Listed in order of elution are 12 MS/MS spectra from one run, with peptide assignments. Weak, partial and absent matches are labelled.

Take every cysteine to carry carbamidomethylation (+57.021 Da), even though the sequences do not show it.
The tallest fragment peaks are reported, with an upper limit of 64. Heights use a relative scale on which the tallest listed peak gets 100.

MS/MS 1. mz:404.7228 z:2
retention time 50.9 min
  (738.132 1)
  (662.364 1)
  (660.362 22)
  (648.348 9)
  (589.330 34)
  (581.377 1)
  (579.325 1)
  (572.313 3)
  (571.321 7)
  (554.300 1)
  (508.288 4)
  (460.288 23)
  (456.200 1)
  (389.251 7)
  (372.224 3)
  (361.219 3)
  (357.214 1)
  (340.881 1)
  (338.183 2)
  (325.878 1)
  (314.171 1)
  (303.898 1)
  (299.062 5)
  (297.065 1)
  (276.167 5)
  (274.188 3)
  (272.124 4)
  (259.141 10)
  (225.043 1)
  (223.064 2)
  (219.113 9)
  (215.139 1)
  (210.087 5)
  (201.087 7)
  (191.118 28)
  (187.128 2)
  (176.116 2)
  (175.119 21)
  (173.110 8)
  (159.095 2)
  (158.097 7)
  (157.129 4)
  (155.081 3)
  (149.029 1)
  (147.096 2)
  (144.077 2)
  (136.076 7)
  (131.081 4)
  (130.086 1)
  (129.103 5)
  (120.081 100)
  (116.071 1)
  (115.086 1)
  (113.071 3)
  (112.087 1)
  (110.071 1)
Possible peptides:
1. FAEALTR at M+1 | 99%
Elemental formula: C36H58N10O11; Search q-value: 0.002; Residues the ladder does not order: none
Ions assigned: R-NH3 immonium (112.087), F immonium (120.081), y1 (175.119), a2 (191.118), internal-AE (201.087), internal-LT (215.139), b2 (219.113), y2-NH3 (259.141), internal-AEA (272.124), y2 (276.167), internal-EAL (314.171), y3-NH3 (372.224), y3 (389.251), y4 (460.288), y5-H2O (571.321), y5 (589.330), y6 (660.362)

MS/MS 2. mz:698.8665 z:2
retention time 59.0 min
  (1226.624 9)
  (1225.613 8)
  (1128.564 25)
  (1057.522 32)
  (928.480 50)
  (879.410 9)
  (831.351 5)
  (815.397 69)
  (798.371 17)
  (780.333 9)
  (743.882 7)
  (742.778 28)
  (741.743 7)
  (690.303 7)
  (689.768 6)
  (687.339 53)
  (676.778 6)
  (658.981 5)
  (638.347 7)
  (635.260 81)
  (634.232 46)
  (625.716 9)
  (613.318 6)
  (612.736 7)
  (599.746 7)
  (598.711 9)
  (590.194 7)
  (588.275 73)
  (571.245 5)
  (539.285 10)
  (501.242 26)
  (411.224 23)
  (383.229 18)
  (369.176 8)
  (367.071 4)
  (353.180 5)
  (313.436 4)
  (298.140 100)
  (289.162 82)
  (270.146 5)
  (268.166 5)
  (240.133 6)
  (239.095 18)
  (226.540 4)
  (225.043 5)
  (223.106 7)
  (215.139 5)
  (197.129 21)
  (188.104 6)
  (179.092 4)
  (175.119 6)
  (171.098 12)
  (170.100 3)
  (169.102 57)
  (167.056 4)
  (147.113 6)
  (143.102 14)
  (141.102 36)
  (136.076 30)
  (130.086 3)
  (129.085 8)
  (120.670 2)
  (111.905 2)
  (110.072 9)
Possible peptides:
1. VAPAEIQVSPDNR at M+1 | 99%
Elemental formula: C59H98N18O21; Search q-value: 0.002; Residues the ladder does not order: V1-A2, P10-D11
Ions assigned: y1 (175.119), internal-APA (240.133), b3 (268.166), y2 (289.162), internal-PAE (298.140), internal-APAE (369.176), internal-PAEI (411.224), y4 (501.242), internal-PAEIQ (539.285), y5-NH3 (571.245), y5 (588.275), y11(2+) (613.318), internal-PAEIQV (638.347), y6 (687.339), y7-NH3 (798.371), y7 (815.397), y8 (928.480), y9 (1057.522), y10 (1128.564), y11 (1225.613), y11 iso1 (1226.624)

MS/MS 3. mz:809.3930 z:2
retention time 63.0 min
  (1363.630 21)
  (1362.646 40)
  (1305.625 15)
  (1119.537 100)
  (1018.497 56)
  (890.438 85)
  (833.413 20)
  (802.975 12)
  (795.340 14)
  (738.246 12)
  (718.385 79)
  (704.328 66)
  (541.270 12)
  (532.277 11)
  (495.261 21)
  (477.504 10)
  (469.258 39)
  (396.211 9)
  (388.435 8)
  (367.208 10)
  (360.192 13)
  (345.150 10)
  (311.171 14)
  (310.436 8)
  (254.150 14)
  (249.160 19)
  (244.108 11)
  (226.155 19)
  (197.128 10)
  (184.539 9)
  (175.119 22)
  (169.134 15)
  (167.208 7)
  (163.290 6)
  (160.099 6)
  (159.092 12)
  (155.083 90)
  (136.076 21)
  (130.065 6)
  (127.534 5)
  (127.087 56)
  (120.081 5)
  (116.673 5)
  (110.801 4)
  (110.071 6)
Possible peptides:
1. GPVGWTQGDSVQQTR at M+2 | 90%
Elemental formula: C68H106N22O24; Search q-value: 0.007; Residues the ladder does not order: G1-P2, S10-V11, Q12-T14
Ions assigned: a2 (127.087), b2 (155.083), W immonium (159.092), internal-PV-CO (169.134), y1 (175.119), internal-PV (197.128), a3 (226.155), internal-GW (244.108), b3 (254.150), b4 (311.171), y4 (532.277), y6 (718.385), y7 (833.413), y8 (890.438), y9 (1018.497), y10 (1119.537), y11 (1305.625), y12 (1362.646)

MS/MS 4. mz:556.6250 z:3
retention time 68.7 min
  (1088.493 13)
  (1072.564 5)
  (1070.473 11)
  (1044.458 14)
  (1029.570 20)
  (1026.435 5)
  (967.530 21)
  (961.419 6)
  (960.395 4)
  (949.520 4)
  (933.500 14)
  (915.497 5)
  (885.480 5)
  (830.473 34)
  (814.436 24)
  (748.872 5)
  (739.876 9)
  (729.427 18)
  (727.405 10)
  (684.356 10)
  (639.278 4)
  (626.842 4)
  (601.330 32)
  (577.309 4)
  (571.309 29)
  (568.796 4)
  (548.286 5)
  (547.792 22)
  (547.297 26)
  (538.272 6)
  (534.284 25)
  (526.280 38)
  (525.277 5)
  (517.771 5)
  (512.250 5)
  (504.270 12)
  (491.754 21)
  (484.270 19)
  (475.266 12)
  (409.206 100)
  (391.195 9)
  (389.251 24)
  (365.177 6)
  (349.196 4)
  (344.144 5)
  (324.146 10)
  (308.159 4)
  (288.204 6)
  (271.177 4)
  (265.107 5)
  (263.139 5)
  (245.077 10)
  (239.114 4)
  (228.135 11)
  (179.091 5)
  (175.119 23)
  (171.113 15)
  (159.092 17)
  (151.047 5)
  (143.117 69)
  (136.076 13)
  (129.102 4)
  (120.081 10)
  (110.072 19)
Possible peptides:
1. AVEDVWHTKPDLTR at M+1 | 99%
Elemental formula: C74H115N21O23; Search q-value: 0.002; Residues the ladder does not order: A1-V2, P10-D11, L12-T13
Ions assigned: H immonium (110.072), a2 (143.117), W immonium (159.092), b2 (171.113), y1 (175.119), internal-VED (344.144), y3 (389.251), y8-H2O(2+) (475.266), y8(2+) (484.270), y9-NH3(2+) (568.796), y9(2+) (577.309), y5 (601.330), y10(2+) (626.842), y11(2+) (684.356), y6 (729.427), y12-H2O(2+) (739.876), y12(2+) (748.872), y7 (830.473), y8-H2O (949.520), y8 (967.530)

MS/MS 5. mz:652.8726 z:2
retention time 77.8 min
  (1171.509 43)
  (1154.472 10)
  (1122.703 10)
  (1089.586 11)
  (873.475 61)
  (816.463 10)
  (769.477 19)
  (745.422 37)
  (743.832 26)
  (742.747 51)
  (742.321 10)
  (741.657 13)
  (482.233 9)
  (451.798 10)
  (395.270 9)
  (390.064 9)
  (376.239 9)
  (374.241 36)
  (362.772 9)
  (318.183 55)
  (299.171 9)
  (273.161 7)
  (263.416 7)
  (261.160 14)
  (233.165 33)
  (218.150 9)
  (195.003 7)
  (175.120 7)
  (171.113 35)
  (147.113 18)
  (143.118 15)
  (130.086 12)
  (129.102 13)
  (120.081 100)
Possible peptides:
1. AVFLGAGSAGVGVAK at M+1 | 99%
Elemental formula: C59H98N16O17; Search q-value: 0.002; Residues the ladder does not order: A1-V2, G7-V11, G12-V13
Ions assigned: F immonium (120.081), y1-H2O (129.102), y1-NH3 (130.086), a2 (143.118), y1 (147.113), b2 (171.113), y2 (218.150), internal-FL-CO (233.165), internal-FL (261.160), internal-LGAG (299.171), b3 (318.183), y4 (374.241), y9 (745.422), y10 (816.463), y11 (873.475)

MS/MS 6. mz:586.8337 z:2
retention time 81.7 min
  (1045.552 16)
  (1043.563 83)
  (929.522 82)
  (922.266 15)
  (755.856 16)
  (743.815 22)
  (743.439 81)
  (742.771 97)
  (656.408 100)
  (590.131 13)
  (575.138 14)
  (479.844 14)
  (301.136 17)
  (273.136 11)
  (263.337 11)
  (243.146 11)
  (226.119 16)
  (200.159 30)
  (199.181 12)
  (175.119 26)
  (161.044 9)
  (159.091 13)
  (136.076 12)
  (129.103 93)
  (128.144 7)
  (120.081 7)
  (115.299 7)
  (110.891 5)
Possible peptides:
1. KNWSPLSALR at M+1 | 99%
Elemental formula: C53H86N16O14; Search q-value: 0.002; Residues the ladder does not order: P5-L9
Ions assigned: W immonium (159.091), y1 (175.119), b2-NH3 (226.119), b2 (243.146), y6 (656.408), y7 (743.439), y8 (929.522), y9 (1043.563)

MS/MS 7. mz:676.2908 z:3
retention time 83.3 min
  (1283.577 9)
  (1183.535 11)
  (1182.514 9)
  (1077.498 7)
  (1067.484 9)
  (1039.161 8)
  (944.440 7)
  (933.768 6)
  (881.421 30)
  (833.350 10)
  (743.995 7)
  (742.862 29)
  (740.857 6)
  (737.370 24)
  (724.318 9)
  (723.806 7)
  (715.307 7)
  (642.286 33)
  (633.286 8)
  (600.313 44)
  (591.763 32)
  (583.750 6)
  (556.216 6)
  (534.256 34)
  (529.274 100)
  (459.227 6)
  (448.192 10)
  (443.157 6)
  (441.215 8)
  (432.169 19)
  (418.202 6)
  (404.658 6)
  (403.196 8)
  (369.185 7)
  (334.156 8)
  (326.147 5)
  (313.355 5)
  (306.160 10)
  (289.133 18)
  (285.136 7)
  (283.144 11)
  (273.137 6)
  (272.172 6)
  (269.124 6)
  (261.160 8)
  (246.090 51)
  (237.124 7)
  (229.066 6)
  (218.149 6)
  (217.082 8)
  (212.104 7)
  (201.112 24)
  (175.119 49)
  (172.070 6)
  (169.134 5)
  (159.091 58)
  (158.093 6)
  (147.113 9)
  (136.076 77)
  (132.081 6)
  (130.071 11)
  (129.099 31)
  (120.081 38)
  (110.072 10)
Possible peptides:
1. MNW[Oxidation]FYTNGDGSHAPAGER at M+1 | 65%
2. M[Oxidation]NWFYTNGDGSHAPAGER at M+1 | 10%
The peaks do not settle the modification site.
Ions assigned (top candidate): H immonium (110.072), F immonium (120.081), Y immonium (136.076), y1-NH3 (158.093), W immonium (159.091), internal-NG (172.070), y1 (175.119), b2-NH3 (229.066), b2 (246.090), y7(2+) (369.185), y9(2+) (441.215), y5 (529.274), y6 (600.313), y7 (737.370), b15(2+) (833.350), y9 (881.421)

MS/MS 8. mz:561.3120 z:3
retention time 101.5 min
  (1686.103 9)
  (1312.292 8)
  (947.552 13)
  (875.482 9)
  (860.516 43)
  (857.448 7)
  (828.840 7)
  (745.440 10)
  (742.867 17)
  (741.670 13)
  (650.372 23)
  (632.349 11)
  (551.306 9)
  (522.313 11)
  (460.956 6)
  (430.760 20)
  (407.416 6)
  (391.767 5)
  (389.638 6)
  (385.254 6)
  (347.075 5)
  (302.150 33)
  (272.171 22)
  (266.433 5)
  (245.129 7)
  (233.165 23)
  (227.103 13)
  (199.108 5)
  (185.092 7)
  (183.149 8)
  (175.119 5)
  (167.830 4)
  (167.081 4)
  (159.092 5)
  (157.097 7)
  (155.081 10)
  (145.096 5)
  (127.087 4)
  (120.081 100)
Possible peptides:
1. ATFLFGPSPIQHLPR at M+1 | 99%
Elemental formula: C80H121N21O19; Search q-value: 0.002; Residues the ladder does not order: A1-F5, G6-P7, P9-I10
Ions assigned: F immonium (120.081), a2 (145.096), b2-H2O (155.081), internal-PS-CO (157.097), internal-PS-H2O (167.081), y1 (175.119), internal-PS (185.092), y2 (272.171), b3-H2O (302.150), y3 (385.254), y7(2+) (430.760), y4 (522.313), y10(2+) (551.306), y5 (650.372), y7 (860.516), y8 (947.552)

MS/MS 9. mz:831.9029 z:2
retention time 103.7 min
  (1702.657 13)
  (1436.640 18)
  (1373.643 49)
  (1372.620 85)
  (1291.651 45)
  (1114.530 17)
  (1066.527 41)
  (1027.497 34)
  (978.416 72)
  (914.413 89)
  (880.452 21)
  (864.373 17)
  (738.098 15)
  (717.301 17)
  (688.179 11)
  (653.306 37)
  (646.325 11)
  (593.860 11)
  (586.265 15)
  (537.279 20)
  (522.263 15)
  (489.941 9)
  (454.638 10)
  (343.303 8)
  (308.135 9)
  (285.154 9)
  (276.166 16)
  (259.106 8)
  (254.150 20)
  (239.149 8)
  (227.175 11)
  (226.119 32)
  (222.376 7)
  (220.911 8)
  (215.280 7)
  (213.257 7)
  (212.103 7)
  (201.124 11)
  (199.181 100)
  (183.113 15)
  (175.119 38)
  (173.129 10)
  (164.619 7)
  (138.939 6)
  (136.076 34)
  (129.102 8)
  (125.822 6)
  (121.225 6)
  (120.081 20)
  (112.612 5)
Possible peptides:
1. ILGGGSSINFMM[Oxidation]YTR | 95%
Elemental formula: C72H115N19O22S2; Residues the ladder does not order: G3-I8, M12-Y13
Ions assigned: F immonium (120.081), Y immonium (136.076), y1 (175.119), a2 (199.181), b2 (227.175), internal-GGGS (259.106), y2 (276.166), internal-LGGG (285.154), y4-CH4SO (522.263), y4 (586.265), y5-CH4SO (653.306), y5 (717.301), y6 (864.373), y7-CH4SO (914.413), y7 (978.416), y8-CH4SO (1027.497), y9-CH4SO (1114.530), y13 (1436.640)

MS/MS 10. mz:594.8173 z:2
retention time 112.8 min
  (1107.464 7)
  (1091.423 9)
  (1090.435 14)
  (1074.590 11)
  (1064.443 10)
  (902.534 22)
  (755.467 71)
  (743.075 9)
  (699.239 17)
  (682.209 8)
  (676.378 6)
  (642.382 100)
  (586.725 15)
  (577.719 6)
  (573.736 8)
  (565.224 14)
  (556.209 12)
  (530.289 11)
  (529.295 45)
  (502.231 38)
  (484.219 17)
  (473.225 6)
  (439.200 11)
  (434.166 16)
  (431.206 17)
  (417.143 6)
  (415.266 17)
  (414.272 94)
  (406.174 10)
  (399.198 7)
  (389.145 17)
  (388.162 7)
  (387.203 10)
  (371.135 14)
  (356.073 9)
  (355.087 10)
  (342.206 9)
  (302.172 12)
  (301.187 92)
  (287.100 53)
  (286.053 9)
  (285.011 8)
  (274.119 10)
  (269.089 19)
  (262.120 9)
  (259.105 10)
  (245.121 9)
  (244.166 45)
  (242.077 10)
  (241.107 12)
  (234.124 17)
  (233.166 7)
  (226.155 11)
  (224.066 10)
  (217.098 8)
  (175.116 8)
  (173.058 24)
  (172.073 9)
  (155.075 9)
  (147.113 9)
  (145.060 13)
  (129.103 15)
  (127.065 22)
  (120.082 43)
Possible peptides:
1. N[Deamidated]GNFLLDIGPK | 80%
2. NGN[Deamidated]FLLDIGPK | 15%
The peaks do not settle the modification site.
Ions assigned (top candidate): F immonium (120.082), y1-H2O (129.103), a2 (145.060), y1 (147.113), internal-GN (172.073), b2 (173.058), y2-H2O (226.155), internal-NF-CO (234.124), y2 (244.166), a3 (259.105), internal-NF (262.120), b3-H2O (269.089), b3 (287.100), y3 (301.187), a4 (406.174), y4 (414.272), b4-NH3 (417.143), b4 (434.166), y5 (529.295), y6 (642.382), y7 (755.467), y8 (902.534)

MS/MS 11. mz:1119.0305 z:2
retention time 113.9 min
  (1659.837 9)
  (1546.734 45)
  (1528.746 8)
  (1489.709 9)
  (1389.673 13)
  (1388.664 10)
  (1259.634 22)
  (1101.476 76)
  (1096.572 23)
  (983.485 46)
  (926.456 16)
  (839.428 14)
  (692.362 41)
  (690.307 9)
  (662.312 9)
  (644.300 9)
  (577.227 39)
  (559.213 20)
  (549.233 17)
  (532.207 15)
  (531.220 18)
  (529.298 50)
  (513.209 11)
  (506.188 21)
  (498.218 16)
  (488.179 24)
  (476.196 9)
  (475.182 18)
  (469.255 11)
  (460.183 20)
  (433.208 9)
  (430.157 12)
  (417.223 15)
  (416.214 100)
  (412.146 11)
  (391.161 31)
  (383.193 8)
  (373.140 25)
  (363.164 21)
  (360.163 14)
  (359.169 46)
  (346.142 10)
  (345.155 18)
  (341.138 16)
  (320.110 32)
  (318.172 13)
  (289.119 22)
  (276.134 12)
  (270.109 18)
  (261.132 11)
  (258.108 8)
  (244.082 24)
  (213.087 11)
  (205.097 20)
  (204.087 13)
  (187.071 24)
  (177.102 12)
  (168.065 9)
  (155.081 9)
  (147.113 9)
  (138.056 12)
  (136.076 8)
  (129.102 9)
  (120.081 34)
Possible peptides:
1. ADADGFIGTEYLGSFYLGPDK at M+1 | 99%
Elemental formula: C103H146N22O34; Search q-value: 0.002; Residues the ladder does not order: A1-D2, G18-D20
Ions assigned: F immonium (120.081), y1-H2O (129.102), Y immonium (136.076), y1 (147.113), internal-GP (155.081), internal-GF-CO (177.102), b2 (187.071), internal-GF (205.097), internal-PD (213.087), b3 (258.108), internal-GPD (270.109), b4 (373.140), internal-LGPD (383.193), internal-ADGF (391.161), b5-H2O (412.146), y4 (416.214), b5 (430.157), internal-DGFI (433.208), y5 (529.298), a6 (549.233), b6-H2O (559.213), b6 (577.227), a7 (662.312), b7 (690.307), y6 (692.362), y7 (839.428), y8 (926.456), y9 (983.485), y10 (1096.572), y11 (1259.634), y12 (1388.664), y12 iso1 (1389.673), y13 (1489.709), y14-H2O (1528.746), y14 (1546.734), y15 (1659.837)

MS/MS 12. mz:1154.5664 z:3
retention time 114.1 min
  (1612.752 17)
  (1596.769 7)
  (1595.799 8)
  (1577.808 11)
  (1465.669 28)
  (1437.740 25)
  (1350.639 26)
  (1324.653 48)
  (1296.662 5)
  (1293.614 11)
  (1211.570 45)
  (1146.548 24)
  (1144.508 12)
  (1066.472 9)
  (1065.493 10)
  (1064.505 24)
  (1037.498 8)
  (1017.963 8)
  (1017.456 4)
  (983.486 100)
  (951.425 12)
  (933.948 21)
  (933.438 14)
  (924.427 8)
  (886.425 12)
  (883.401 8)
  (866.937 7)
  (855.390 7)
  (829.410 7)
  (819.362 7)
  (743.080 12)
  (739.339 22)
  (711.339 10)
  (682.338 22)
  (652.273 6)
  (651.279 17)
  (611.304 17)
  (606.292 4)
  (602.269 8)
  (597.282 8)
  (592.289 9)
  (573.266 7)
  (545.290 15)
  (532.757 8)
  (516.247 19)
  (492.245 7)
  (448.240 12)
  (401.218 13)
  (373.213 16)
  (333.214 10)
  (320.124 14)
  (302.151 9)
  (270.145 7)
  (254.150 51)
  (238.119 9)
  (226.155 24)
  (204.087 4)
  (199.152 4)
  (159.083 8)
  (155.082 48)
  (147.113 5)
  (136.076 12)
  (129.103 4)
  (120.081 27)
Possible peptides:
1. TSVAQDHPDIFIIGTPGVFN[Deamidated]GFYPGFAYDSVK at M+1 | 90%
Elemental formula: C163H230N36O48; Residues the ladder does not order: T1-H7, P8-D9, G14-T15, P16-V18, S30-V31
Ions assigned: F immonium (120.081), y1-H2O (129.103), Y immonium (136.076), y1 (147.113), internal-PG (155.082), internal-PGV (254.150), b3-H2O (270.145), internal-PGF (302.151), internal-FN[Deamidated]G (320.124), y3 (333.214), internal-PGVF (401.218), y4 (448.240), y9(2+) (492.245), internal-PGVFN[Deamidated] (516.247), b10(2+) (532.757), internal-PGVFN[Deamidated]G (573.266), b11-H2O(2+) (597.282), b11(2+) (606.292), y5 (611.304), internal-PGFAYD (651.279), y6 (682.338), a7 (711.339), b7 (739.339), b8-NH3 (819.362), y7 (829.410), b17-NH3(2+) (866.937), y8 (886.425), y17-H2O(2+) (924.427), y17(2+) (933.438), y17(2+) iso1 (933.948), b9 (951.425), y9 (983.486), b10 (1064.505), y10 (1146.548), b11 (1211.570), y11 (1293.614), a12 (1296.662), b12 (1324.653), y12 (1350.639), b13 (1437.740), y13 (1465.669), b15-H2O (1577.808), b15 (1595.799), y14 (1612.752)

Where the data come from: The material is from Cercospora armoraciae. Conditions of this sample: material: hyphal exudate droplets; medium: potato dextrose agar; time: 20 days growth. Digested with trypsin. Acquisition instrument: Orbitrap Fusion Lumos.